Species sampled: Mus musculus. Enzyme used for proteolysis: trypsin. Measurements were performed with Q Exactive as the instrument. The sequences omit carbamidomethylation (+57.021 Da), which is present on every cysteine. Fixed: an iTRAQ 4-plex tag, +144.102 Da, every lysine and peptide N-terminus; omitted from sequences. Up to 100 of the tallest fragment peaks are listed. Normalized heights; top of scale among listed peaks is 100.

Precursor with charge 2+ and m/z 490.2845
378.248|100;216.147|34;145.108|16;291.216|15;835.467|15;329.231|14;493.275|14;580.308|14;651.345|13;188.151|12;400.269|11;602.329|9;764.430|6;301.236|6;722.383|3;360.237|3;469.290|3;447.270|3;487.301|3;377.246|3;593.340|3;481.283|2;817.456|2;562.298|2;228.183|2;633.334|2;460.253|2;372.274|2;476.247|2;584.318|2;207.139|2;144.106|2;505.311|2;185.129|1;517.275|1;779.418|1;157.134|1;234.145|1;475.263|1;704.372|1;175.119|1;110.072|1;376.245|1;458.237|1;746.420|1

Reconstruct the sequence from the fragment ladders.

A precursor at m/z 490.2845 with charge 2+ means a neutral mass of 978.554 Da.

We read the y series from the C-terminus, starting from water plus a proton (19.018):
y1 291.216: +272.198 = K(+144.10)
y2 378.248: +87.032 = S
y3 493.275: +115.027 = a gap consistent with D
y4 580.308: +87.033 = S
y5 651.345: +71.037 = A
y6 764.430: +113.085 = L/I
MH+ - last y ion: 215.13 = A with the terminal +144.10

b series, N-terminal residue first, counted from a proton (1.007):
b1 216.147: +215.140 = A with the terminal +144.10
b2 329.231: +113.084 = L/I
b3 400.269: +71.038 = A
b4 487.301: +87.032 = S
b5 602.329: +115.028 = a gap consistent with D
Between the last b ion and the whole peptide (MH+ - H2O): 359.22 = maybe K(+144.10) + S; order not shown

From these steps alone: ALAS{115.028}SK. L stands for leucine or isoleucine, which have the same mass.

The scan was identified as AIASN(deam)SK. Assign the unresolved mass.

115.028: N(deam), 115.027 by calculation
Peptide mass: 978.559 Da (calculated).

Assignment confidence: near certain
Fragment assignments: {"291.216": "y1", "378.248": "y2", "493.275": "y3", "580.308": "y4", "651.345": "y5", "764.430": "y6", "216.147": "b1", "329.231": "b2", "400.269": "b3", "487.301": "b4", "602.329": "b5", "360.237": "y2-18", "475.263": "y3-18", "476.247": "y3-17", "562.298": "y4-18", "633.334": "y5-18", "746.420": "y6-18", "469.290": "b4-18", "584.318": "b5-18", "188.151": "a1", "301.236": "a2", "372.274": "a3", "481.283": "precursor-18^2+", "157.134": "internal IA-28", "185.129": "internal IA", "145.108": "cleaved tag"}